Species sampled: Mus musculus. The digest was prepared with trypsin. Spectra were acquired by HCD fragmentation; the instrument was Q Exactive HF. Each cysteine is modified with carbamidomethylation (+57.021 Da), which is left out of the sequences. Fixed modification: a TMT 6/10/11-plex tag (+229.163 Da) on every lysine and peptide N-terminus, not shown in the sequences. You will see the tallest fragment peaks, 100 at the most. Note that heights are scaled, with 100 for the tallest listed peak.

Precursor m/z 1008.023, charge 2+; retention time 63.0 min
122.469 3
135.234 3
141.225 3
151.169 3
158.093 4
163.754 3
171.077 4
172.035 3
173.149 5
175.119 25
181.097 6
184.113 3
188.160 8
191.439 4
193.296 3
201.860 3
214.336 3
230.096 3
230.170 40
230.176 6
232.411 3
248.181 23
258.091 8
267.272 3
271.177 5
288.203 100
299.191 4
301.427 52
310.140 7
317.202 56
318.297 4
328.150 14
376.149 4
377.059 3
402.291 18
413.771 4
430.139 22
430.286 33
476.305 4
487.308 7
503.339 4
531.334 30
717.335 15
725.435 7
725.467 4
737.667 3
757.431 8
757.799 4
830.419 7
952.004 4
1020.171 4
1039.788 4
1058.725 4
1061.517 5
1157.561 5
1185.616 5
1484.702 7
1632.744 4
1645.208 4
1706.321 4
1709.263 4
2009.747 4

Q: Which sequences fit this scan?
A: SITPETPTEIPCGDIR - 99%

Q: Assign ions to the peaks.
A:
mz,ion
288.20,y2+
317.20,b1+
230.17,whole tag
430.29,b2+
531.33,b3+
175.12,y1+
430.14,int. PCGD
402.29,a2+
717.34,y6+
328.15,int. TPE
757.43,b5+
258.09,int. PC
830.42,y7+
1484.70,y13+
310.14,int. TPE-H2O
1157.56,y10+
1185.62,b9+
271.18,y2-NH3+
503.34,a3+
158.09,y1-NH3+
230.10,int. PC-CO